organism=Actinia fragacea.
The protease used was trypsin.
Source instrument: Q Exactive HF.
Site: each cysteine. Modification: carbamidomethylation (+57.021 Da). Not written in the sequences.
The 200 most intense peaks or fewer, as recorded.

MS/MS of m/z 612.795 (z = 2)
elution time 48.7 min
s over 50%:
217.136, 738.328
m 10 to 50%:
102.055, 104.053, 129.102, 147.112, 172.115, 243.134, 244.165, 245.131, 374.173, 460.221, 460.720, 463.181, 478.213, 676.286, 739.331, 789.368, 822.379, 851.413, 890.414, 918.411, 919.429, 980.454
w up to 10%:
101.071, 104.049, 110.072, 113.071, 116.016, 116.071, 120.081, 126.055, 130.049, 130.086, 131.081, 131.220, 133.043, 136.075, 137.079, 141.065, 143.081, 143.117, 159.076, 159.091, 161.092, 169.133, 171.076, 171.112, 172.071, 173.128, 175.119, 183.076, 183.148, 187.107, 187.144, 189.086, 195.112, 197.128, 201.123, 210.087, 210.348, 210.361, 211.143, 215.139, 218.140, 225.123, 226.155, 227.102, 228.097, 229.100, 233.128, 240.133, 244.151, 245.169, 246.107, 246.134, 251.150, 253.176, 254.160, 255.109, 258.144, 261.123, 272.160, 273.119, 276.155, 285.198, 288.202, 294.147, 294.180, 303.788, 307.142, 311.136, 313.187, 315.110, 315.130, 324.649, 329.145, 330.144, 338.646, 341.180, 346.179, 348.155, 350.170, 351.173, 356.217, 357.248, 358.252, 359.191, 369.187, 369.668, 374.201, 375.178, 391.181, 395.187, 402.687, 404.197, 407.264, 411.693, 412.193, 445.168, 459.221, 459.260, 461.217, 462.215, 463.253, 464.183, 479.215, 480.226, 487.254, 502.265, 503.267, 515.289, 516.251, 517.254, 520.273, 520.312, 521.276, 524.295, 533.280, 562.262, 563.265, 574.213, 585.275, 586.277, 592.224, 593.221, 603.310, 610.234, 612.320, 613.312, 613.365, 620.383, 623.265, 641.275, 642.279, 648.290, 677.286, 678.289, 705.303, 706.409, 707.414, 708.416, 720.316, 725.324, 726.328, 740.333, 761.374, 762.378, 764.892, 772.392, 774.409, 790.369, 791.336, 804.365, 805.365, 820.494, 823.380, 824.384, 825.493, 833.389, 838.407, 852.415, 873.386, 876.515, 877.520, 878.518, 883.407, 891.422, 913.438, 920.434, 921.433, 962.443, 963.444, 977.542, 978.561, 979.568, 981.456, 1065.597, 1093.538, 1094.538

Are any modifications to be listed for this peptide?
Modifications to report: none.

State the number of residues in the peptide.
The peptide has 10 residues.

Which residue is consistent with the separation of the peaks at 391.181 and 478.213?
The spacing comes out at 87.032. That corresponds to serine (S), residue mass 87.032.

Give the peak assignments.
102.055 immonium E; 104.053 immonium M; 129.102 y_1-H2O+; 130.086 y_1-NH3+; 136.075 immonium Y; 137.079 immonium Y isotope; 147.112 y_1+; 183.148 int. LP-CO; 211.143 int. LP; 215.139 int. LE-CO; 217.136 a_2+; 218.140 a_2+ isotope; 225.123 int. LE-H2O; 233.128 int. PY-CO; 243.134 int. LE; 245.131 b_2+; 246.134 b_2+ isotope; 258.144 y_2-H2O+; 261.123 int. PY; 276.155 y_2+; 330.144 int. PYS-H2O; 346.179 a_3+; 348.155 int. PYS; 356.217 int. LEL; 369.668 y_6++; 374.173 b_3+; 375.178 b_3+ isotope; 391.181 y_3+; 459.260 a_4+; 463.181 int. PYSD; 464.183 int. PYSD isotope; 478.213 y_4+; 479.215 y_4+ isotope; 487.254 b_4+; 592.224 int. PYSDE; 623.265 y_5-H2O+; 641.275 y_5+; 642.279 y_5+ isotope; 720.316 y_6-H2O+; 738.328 y_6+; 739.331 y_6+ isotope; 740.333 y_6+ 2nd isotope; 851.413 y_7+; 852.415 y_7+ isotope; 962.443 y_8-H2O+; 963.444 y_8-H2O+ isotope; 980.454 y_8+; 981.456 y_8+ isotope; 1093.538 y_9+; 1094.538 y_9+ isotope

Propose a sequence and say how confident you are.
MLELPYSDEK
How sure: very strong, 99%

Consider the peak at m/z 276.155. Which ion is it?
The ion y_2+ accounts for m/z 276.155: the last 2 residues (EK), charge 1+.

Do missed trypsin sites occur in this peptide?
Missed cleavages: none.

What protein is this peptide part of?
Leukocyte elastase inhibitor-like (LOC116293968, A0A6P8HXD8, Actinia tenebrosa), residues 257 to 266.